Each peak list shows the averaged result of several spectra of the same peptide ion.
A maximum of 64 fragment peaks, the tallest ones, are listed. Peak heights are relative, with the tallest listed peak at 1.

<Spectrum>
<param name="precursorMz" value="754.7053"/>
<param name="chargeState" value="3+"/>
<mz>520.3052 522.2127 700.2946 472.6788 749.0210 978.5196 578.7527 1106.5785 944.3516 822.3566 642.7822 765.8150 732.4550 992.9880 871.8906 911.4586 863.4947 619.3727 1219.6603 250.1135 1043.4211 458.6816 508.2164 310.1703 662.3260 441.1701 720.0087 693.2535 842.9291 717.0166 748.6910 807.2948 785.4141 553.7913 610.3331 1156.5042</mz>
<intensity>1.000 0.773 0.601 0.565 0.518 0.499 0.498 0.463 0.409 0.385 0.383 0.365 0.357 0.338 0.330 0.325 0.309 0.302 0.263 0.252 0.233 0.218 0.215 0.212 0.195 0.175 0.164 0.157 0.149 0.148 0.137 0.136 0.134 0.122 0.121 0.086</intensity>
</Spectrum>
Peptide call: NYYHDNHVIQDMLVPLYK (prob. 0.99)
Mods: none; Chemical formula: C104H152N26O29S; Monoisotopic mass: 2261.0939 Da; Residues whose order the peaks leave open: N1-Y2, P15-L16, Y17-K18
Peak identities: 310.17 = y2, 520.31 = y4, 619.37 = y5, 732.46 = y6, 863.49 = y7, 978.52 = y8, 1106.58 = y9, 553.79 = y9++, 1219.66 = y10, 610.33 = y10++, 785.41 = y13++, 842.93 = y14++, 911.46 = y15++, 992.99 = y16++, 662.33 = y16+++, 441.17 = b3, 693.25 = b5, 807.29 = b6, 944.35 = b7, 472.68 = b7++, 1043.42 = b8, 522.21 = b8++, 1156.50 = b9, 578.75 = b9++, 642.78 = b10++, 700.29 = b11++, 765.82 = b12++, 822.36 = b13++, 871.89 = b14++, 250.11 = a2, 748.69 = parent-H2O+++, 749.02 = parent-NH3+++

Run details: Derived from Zea mays. Peptide fragmentation: CID.